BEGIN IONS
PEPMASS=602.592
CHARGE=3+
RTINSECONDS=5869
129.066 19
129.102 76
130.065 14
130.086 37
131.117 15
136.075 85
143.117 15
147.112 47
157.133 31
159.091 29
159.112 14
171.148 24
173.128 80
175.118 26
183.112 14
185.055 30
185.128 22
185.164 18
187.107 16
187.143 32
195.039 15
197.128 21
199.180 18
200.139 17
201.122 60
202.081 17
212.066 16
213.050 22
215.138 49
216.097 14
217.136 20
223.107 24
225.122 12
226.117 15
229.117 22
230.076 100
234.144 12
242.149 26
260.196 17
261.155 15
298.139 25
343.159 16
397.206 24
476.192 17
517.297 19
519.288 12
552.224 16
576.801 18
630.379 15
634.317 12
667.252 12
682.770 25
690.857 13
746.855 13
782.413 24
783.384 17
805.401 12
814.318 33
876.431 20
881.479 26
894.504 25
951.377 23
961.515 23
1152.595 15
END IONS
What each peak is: y1-H2O (129.102); y1-NH3 (130.086); immonium Y (136.075); y1 (147.112); a2 (202.081); b2-H2O (212.066); b2-NH3 (213.050); b2 (230.076); y2 (261.155); b3 (343.159); y7++ (476.192); y4 (552.224); y5 (667.252); y10++ (682.770); y6 (814.318); y7 (951.377)
Peptide: DNLVSYYHFDC[Carbamidomethyl]MNK
Chance of being right: 0.99
Modified residues: carbamidomethylation on C11 | Chemical formula: C79H112N20O25S2 | Monoisotopic mass: 1804.7549 Da | From protein: Sulfotransferase (SULT1C4, A0A671YMK0) | Precursor neutral mass: 1804.754 Da | Stretches of unproven order: D1-N2, S5-Y7, C11-M12

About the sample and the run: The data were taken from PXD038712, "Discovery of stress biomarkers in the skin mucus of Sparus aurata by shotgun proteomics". The sample was prepared from Sparus aurata. Sample details: material: skin mucus; treatment: hypoxia. Enzyme used for proteolysis: trypsin. The measurements were made on Q Exactive.